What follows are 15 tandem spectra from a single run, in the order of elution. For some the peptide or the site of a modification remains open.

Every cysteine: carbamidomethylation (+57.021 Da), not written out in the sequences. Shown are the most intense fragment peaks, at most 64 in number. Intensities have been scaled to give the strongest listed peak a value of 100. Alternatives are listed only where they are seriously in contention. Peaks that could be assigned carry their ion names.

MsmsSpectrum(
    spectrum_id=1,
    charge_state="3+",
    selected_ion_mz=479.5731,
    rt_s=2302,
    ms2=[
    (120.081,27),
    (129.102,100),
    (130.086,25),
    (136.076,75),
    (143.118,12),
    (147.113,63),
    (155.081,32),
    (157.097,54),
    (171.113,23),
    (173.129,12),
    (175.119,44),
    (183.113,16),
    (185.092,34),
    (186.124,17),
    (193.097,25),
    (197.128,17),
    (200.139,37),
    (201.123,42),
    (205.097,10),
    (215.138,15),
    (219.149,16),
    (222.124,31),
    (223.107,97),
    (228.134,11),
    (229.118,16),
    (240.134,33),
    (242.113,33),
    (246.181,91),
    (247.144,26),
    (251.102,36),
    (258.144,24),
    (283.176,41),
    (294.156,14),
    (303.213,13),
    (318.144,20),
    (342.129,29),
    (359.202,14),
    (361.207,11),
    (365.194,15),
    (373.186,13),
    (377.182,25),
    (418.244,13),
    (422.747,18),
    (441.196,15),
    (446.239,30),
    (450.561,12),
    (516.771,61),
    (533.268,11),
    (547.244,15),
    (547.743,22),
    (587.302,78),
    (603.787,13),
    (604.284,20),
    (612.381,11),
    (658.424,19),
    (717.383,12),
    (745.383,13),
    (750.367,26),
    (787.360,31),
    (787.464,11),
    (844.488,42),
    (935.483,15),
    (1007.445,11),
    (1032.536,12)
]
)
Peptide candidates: none found
Neutral mass: 1435.697 Da

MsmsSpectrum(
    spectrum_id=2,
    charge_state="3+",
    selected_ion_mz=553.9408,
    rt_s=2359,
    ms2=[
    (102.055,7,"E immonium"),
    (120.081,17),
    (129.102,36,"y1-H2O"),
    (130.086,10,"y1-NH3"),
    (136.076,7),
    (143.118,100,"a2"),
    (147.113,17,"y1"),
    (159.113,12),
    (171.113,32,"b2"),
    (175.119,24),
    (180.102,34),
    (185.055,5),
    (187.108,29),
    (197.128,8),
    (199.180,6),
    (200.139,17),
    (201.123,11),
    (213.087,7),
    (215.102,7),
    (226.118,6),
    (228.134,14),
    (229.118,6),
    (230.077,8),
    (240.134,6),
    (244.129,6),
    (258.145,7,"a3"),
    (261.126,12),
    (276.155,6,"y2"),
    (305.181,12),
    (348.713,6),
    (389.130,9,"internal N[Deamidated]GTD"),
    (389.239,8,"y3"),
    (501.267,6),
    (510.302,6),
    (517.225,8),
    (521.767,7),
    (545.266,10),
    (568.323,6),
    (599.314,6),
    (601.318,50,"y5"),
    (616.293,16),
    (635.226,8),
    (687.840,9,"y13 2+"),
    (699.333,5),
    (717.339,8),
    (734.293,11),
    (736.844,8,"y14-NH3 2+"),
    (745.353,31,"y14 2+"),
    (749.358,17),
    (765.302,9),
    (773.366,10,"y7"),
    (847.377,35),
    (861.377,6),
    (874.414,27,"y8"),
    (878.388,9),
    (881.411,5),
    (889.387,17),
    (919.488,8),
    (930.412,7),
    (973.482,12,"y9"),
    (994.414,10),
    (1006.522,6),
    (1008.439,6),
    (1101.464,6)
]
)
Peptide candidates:
* AVN[Deamidated]GTDKVTGDPDLEK: probable, 90%
Modifications: deamidation on N3; Theoretical neutral mass: 1658.7999 Da; Share of listed intensity explained: 43%; Bond coverage: 9 of 15; Neutral mass: 1658.801 Da; Order not fixed by the main ion series: A1-V2, G4-K7, G10-D11, P12-D13

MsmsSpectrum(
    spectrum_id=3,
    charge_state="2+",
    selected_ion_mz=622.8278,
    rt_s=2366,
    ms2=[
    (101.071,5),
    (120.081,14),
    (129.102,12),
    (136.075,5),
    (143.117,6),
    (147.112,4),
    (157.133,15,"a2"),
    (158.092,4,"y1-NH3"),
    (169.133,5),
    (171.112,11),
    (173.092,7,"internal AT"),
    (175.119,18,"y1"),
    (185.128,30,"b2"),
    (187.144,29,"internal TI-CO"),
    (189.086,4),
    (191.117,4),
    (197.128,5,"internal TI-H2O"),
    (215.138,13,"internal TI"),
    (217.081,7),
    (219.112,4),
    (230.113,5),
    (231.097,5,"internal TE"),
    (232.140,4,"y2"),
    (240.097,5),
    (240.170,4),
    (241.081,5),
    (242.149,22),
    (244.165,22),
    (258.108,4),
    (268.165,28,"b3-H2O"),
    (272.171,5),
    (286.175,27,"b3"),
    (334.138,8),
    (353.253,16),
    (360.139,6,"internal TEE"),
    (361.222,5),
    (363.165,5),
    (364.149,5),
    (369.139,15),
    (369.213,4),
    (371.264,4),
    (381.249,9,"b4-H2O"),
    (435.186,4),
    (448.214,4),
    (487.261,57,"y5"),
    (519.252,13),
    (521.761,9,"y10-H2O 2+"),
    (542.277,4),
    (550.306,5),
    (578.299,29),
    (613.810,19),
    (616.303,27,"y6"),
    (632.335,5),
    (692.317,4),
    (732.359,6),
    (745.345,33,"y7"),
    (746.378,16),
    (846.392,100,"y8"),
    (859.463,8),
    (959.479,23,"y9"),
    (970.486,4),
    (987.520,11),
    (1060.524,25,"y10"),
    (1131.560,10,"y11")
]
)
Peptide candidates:
* IATITEEPASGR: confident, 99%
Modifications: none; Theoretical neutral mass: 1243.6408 Da; Share of listed intensity explained: 58%; Bond coverage: 9 of 11; Neutral mass: 1243.641 Da; Peptide ends: one end was not made by the enzyme; Order not fixed by the main ion series: P8-S10

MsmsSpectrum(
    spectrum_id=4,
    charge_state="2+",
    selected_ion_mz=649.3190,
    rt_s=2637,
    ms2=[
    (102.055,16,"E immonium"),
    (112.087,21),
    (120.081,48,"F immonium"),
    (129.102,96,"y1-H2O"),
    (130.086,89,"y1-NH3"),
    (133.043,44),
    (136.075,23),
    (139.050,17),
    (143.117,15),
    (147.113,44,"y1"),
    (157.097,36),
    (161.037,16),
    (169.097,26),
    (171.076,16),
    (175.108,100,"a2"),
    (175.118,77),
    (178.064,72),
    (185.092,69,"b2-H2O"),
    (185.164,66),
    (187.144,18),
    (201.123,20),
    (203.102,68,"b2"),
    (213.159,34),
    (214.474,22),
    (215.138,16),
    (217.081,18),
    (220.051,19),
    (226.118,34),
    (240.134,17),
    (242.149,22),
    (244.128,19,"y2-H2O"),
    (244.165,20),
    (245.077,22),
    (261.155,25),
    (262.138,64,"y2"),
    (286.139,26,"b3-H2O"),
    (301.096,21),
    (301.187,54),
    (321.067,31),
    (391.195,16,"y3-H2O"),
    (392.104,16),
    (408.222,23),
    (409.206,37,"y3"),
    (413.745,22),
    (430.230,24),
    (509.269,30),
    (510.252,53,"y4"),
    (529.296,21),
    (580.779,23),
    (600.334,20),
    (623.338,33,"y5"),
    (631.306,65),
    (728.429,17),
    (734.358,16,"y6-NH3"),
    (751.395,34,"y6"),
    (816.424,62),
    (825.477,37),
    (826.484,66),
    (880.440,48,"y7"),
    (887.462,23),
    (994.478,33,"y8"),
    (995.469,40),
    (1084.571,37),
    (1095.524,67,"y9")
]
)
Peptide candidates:
* TTTNEQITFN[Deamidated]K: probable, 85%
Modifications: deamidation on N10; Theoretical neutral mass: 1296.6198 Da; Share of listed intensity explained: 42%; Bond coverage: 9 of 10; Neutral mass: 1296.623 Da; Order not fixed by the main ion series: none

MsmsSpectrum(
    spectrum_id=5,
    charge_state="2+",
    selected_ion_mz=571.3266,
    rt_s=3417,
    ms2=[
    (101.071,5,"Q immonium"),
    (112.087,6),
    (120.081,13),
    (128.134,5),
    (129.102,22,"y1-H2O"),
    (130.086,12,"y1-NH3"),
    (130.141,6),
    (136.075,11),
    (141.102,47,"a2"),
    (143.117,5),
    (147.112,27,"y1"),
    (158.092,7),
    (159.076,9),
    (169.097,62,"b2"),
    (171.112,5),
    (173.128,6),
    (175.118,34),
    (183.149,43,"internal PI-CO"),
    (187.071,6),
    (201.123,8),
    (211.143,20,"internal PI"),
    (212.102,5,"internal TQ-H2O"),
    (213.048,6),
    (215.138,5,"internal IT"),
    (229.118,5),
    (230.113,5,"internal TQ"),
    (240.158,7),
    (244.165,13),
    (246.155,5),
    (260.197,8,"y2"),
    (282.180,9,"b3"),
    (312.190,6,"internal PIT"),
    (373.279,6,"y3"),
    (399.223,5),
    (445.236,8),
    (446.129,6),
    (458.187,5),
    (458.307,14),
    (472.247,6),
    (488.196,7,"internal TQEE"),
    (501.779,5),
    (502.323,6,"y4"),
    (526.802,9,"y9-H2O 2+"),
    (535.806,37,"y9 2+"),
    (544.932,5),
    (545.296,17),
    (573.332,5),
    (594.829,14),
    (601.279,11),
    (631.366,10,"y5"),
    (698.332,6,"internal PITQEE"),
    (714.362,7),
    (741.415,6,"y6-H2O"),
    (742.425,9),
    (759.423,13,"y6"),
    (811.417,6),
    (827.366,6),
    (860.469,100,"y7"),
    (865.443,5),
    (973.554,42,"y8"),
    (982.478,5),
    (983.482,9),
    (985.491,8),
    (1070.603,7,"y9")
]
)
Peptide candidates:
* APITQEELIK: confident, 99%
Modifications: none; Theoretical neutral mass: 1140.6390 Da; Share of listed intensity explained: 63%; Bond coverage: 9 of 9; Neutral mass: 1140.639 Da; Peptide ends: one end was not made by the enzyme; Order not fixed by the main ion series: none

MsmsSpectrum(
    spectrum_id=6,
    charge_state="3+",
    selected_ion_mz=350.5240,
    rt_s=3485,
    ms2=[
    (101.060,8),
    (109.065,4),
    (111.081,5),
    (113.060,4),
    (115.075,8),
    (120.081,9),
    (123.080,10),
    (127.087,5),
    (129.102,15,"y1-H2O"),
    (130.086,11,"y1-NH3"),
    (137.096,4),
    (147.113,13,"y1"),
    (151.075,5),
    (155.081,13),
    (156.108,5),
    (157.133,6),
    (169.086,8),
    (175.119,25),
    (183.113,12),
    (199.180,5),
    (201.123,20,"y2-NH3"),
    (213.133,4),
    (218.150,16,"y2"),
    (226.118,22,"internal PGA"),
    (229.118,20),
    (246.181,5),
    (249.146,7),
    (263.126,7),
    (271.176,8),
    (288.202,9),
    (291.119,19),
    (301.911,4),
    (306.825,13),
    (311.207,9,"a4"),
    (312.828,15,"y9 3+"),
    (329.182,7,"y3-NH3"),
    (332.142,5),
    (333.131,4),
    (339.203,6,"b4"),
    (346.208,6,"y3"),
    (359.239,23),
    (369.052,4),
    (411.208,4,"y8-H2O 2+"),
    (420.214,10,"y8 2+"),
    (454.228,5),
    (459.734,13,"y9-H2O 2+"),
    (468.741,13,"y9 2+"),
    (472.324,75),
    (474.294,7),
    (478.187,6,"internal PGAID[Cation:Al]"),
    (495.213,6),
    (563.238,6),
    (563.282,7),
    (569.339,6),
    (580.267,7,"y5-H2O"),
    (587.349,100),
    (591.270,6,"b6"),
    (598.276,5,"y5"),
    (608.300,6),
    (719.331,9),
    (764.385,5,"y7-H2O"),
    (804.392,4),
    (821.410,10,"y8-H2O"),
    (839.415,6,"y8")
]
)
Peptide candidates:
* IPGAIDLQAK with an aluminium ion in place of three protons (+23.958 Da) (unlocalised): probable, 90%
Neutral mass: 1048.550 Da

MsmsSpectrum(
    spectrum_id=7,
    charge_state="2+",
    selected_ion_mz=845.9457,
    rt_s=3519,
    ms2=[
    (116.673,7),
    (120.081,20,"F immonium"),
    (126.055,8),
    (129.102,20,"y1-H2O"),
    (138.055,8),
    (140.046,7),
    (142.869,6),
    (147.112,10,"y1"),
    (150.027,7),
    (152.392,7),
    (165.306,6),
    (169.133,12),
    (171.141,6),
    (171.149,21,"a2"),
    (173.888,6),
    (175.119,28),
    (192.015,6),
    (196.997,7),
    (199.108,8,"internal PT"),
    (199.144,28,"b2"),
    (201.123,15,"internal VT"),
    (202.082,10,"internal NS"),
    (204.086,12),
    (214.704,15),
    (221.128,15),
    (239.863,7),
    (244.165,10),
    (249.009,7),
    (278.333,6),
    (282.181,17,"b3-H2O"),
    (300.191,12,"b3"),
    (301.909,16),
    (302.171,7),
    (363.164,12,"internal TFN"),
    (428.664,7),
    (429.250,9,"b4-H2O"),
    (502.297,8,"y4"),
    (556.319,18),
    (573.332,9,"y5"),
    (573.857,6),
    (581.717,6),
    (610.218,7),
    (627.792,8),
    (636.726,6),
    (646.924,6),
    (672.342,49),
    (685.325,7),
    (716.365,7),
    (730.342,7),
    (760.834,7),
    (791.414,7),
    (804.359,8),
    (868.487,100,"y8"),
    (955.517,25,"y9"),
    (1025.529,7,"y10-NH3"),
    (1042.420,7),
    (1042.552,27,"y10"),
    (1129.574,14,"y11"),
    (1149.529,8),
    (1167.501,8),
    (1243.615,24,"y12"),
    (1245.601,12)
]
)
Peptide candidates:
* VVTFNSSSPPTANQLK as its M+1 isotope: confident, 99%
Modifications: none; Theoretical neutral mass: 1688.8733 Da; Share of listed intensity explained: 50%; Bond coverage: 10 of 15; Neutral mass: 1689.877 Da (M+1 peak); Order not fixed by the main ion series: P9-T11, N13-L15

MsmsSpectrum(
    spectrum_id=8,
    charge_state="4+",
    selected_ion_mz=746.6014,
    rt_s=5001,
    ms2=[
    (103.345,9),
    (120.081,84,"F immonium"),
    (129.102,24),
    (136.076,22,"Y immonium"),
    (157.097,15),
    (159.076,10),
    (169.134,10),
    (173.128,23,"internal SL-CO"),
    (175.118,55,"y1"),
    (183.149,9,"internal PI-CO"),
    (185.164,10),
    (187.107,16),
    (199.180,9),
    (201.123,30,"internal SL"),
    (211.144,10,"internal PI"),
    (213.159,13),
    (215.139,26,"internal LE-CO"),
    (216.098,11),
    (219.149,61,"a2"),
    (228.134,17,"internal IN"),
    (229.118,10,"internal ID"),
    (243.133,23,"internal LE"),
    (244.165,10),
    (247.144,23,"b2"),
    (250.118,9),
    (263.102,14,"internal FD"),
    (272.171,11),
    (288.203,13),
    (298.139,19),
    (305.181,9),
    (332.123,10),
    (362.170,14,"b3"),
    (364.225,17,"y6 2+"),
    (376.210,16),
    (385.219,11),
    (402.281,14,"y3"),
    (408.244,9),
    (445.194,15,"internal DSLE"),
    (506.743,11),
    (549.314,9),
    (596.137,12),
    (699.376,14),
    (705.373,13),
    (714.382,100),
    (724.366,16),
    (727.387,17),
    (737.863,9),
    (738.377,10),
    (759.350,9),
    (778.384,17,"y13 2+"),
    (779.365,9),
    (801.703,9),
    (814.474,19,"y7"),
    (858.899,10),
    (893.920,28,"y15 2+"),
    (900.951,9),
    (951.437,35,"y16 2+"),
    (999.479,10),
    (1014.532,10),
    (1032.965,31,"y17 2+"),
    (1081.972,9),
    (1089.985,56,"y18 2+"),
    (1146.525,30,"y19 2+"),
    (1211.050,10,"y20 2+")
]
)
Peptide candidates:
* VFDSLEINYDACPRDEEDSPIDKVR as its M+1 isotope: confident, 99%
Modifications: only the fixed ones; Theoretical neutral mass: 2981.3713 Da; Share of listed intensity explained: 57%; Bond coverage: 13 of 24; Neutral mass: 2982.376 Da (M+1 peak); Order not fixed by the main ion series: V1-F2, S4-L5, A11-C12, P13-D18, P20-D22, K23-V24

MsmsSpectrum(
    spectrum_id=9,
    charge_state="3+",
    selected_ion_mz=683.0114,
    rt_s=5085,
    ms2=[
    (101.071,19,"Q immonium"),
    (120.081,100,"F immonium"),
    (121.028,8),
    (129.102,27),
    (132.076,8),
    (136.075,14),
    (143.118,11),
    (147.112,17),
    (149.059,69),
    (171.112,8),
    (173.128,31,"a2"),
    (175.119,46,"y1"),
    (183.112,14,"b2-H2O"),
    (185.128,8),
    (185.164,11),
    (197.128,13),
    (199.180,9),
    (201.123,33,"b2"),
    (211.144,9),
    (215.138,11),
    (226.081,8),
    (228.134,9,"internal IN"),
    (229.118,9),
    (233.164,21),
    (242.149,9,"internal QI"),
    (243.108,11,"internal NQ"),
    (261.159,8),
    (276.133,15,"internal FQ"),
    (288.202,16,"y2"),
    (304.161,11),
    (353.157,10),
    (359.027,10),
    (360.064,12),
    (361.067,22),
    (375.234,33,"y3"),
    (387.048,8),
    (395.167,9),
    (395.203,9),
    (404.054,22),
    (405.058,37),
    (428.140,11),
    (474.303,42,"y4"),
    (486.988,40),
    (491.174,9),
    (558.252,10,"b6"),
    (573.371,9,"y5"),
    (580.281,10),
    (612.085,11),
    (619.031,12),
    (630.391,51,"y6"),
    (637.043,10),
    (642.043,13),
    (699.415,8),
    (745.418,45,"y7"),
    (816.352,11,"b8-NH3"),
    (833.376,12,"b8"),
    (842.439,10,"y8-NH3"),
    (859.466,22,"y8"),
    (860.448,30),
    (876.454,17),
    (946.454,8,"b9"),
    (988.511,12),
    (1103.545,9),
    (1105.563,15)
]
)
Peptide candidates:
* LSGDNAFQINQNN[Deamidated]GVVSLR: confident, 99%
Modifications: deamidation on N13; Theoretical neutral mass: 2046.0130 Da; Share of listed intensity explained: 47%; Bond coverage: 12 of 18; Neutral mass: 2046.012 Da; Order not fixed by the main ion series: L1-S2, G3-A6, F7-Q8, N10-Q11

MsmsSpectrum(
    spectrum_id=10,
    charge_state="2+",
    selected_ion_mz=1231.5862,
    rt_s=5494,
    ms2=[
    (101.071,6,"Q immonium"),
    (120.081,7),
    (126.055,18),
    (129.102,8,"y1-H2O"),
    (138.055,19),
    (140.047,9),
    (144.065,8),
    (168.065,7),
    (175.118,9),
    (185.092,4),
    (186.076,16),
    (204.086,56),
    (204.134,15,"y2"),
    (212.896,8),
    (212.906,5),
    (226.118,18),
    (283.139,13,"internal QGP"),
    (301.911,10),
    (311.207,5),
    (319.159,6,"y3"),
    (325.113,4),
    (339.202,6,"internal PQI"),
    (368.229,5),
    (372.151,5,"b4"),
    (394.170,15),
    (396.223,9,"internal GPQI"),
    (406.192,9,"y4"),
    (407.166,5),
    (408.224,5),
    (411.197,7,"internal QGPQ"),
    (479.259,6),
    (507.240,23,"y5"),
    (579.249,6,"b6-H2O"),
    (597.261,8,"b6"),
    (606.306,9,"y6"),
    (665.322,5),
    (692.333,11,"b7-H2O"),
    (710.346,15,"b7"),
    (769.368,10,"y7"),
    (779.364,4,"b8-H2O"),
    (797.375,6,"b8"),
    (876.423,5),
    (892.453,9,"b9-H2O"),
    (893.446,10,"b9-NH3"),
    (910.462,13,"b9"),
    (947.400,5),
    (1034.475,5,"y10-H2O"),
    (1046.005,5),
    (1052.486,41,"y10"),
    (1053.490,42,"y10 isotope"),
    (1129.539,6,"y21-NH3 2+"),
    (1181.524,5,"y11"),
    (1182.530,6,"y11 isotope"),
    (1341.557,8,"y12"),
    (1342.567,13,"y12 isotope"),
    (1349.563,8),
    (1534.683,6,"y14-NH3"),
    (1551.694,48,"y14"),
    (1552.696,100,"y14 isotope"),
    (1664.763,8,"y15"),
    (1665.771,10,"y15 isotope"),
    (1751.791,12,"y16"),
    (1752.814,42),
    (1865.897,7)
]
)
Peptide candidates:
* GEQGPQISLPICEPGEYVTSDGK as its M+1 isotope: confident, 99%
Modifications: only the fixed ones; Theoretical neutral mass: 2460.1479 Da; Share of listed intensity explained: 62%; Bond coverage: 14 of 22; Neutral mass: 2461.158 Da (M+1 peak); Order not fixed by the main ion series: G1-G4, P5-Q6, P10-I11, P14-E16, G22-K23

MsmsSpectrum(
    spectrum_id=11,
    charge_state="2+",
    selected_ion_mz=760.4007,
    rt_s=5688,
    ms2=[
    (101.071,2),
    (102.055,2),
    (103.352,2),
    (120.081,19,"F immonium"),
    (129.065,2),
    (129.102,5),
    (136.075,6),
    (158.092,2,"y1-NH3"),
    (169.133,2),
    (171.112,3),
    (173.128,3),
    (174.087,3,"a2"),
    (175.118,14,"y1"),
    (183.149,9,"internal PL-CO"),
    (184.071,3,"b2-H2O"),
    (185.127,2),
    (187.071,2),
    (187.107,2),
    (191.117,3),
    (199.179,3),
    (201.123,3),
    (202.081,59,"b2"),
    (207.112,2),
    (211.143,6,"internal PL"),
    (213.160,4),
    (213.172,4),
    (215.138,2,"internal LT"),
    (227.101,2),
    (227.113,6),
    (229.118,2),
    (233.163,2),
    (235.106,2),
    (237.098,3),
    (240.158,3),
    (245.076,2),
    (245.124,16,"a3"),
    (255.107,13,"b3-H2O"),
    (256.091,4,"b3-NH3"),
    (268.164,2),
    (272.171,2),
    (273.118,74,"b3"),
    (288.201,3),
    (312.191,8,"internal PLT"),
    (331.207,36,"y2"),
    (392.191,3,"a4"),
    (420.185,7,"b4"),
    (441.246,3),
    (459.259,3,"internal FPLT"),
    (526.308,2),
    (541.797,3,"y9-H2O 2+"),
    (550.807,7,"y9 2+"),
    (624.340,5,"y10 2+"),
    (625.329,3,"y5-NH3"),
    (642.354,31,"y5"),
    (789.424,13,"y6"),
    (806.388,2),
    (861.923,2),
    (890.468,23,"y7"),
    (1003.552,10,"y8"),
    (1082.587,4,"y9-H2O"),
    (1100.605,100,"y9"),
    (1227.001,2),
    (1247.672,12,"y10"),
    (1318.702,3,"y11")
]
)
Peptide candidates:
* NSAFPLTFPVDK[Formyl]R: probable, 90%
Modifications: formylation on K12; Theoretical neutral mass: 1518.7831 Da; Share of listed intensity explained: 84%; Bond coverage: 9 of 12; Neutral mass: 1518.787 Da; Order not fixed by the main ion series: N1-S2, P9-D11

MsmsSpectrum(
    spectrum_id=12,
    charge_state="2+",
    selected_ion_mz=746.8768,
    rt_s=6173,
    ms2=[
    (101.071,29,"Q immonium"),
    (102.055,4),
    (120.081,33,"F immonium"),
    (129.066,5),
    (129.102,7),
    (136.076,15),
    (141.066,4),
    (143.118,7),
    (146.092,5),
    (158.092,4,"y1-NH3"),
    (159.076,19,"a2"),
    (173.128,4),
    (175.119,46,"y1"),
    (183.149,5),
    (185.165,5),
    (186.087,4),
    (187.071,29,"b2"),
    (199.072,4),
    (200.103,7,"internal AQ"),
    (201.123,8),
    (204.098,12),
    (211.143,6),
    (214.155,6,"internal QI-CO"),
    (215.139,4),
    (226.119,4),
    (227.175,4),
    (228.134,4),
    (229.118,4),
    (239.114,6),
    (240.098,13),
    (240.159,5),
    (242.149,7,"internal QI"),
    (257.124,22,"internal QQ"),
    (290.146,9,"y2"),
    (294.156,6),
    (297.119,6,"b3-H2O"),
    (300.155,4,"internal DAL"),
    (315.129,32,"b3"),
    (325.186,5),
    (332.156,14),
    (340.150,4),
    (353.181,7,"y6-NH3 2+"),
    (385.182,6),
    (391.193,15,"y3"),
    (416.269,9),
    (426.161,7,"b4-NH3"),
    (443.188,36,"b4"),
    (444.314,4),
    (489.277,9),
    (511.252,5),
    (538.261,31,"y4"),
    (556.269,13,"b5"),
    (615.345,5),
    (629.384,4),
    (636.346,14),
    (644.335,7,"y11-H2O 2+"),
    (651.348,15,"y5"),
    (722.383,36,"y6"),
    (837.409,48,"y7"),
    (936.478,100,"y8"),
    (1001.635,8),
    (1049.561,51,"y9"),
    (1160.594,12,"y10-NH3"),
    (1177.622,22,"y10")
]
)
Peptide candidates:
* DAQQIVDALFTDR as its M+1 isotope: confident, 99%
Modifications: none; Theoretical neutral mass: 1490.7365 Da; Share of listed intensity explained: 74%; Bond coverage: 11 of 12; Neutral mass: 1491.739 Da (M+1 peak); Order not fixed by the main ion series: D1-A2

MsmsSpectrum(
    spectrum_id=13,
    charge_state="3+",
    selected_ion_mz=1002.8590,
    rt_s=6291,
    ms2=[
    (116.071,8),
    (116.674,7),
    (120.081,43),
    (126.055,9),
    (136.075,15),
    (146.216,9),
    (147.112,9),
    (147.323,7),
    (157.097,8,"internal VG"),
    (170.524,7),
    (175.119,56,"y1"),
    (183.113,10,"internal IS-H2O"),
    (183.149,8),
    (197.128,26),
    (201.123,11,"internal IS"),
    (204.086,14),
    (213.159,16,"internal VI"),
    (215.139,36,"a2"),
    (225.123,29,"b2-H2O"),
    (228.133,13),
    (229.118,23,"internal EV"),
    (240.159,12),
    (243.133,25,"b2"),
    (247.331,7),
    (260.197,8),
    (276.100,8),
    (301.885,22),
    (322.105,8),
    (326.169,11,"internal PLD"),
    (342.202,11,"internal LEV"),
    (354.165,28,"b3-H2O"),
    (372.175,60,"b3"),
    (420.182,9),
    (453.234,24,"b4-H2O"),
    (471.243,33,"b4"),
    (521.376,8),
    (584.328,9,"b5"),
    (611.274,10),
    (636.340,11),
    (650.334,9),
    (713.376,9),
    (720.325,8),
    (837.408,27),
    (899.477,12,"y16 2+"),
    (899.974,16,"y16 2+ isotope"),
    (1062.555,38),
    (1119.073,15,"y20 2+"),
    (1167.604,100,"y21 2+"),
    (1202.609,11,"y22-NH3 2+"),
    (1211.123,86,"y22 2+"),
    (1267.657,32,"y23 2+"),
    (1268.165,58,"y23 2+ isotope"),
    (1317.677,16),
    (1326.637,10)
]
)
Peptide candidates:
* ELEVISPNPLDVISTNVNEIPERVGDR as its M+2 isotope: probable, 90%
Modifications: none; Theoretical neutral mass: 3003.5513 Da; Share of listed intensity explained: 64%; Bond coverage: 8 of 26; Neutral mass: 3005.555 Da (M+2 peak); Order not fixed by the main ion series: E1-L2, N8-D11, V12-D26

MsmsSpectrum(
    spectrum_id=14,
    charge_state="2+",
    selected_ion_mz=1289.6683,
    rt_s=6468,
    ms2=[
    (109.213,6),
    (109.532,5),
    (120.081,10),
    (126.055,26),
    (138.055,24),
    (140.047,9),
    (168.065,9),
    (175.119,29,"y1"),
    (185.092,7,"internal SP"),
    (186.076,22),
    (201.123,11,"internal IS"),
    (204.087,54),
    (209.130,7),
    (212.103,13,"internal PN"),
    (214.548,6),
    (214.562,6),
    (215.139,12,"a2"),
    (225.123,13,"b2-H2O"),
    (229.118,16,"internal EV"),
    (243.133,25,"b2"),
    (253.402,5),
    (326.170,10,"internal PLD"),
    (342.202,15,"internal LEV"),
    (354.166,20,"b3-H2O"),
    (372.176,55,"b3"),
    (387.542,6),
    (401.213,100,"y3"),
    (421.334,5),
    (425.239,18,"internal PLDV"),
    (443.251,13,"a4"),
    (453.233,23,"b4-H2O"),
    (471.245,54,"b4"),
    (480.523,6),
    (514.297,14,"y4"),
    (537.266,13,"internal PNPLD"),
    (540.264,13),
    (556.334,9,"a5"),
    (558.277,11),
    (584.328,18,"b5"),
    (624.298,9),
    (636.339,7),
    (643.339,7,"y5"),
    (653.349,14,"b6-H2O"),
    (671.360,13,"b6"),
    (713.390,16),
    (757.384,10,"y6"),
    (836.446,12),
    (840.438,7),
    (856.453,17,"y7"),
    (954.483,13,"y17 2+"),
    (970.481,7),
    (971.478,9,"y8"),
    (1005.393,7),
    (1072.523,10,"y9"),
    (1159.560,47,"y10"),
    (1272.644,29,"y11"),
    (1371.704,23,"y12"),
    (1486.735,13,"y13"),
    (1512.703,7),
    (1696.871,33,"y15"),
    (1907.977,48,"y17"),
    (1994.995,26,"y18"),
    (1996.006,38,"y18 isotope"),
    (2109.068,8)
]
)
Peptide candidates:
* ELEVISPNPLDVISTN[Deamidated]VNEIPER: confident, 99%
Modifications: deamidation on N16; Theoretical neutral mass: 2577.3174 Da; Share of listed intensity explained: 73%; Bond coverage: 18 of 22; Neutral mass: 2577.322 Da; Order not fixed by the main ion series: E1-L2, P7-N8, P9-L10, P21-E22

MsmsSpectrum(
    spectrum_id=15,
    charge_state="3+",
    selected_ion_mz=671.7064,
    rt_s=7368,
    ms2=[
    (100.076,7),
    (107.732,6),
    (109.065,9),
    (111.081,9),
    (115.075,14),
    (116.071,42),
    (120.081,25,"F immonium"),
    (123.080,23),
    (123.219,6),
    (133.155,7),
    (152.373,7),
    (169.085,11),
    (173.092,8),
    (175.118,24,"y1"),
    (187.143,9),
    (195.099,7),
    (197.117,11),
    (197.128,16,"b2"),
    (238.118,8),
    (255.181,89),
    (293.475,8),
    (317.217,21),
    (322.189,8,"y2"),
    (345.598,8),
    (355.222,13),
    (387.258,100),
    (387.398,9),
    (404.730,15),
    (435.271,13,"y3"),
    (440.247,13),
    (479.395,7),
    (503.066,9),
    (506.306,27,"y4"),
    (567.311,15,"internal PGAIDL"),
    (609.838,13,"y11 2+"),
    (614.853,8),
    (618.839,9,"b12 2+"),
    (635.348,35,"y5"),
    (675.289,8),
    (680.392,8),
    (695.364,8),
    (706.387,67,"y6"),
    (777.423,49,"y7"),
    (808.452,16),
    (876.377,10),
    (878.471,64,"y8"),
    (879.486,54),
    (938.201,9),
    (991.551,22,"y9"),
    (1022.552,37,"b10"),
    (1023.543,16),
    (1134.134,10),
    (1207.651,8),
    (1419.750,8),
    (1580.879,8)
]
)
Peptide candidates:
* VPGAIDLEAK[Formyl]LTAAEALFR: probable, 90%
Modifications: formylation on K10; Theoretical neutral mass: 2012.0942 Da; Share of listed intensity explained: 40%; Bond coverage: 11 of 18; Neutral mass: 2012.097 Da; Order not fixed by the main ion series: V1-P2, G3-E8, A9-K10

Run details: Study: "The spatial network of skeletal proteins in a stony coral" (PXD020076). Sample organism: Stylophora pistillata. Sample details: material: skeleton (cleaned skeletal powder); treatment: BS3 cross-linking; extract: EDTA-insoluble skeletal organic matrix. The proteins were cleaved with trypsin. For these measurements the instrument was Q Exactive HF.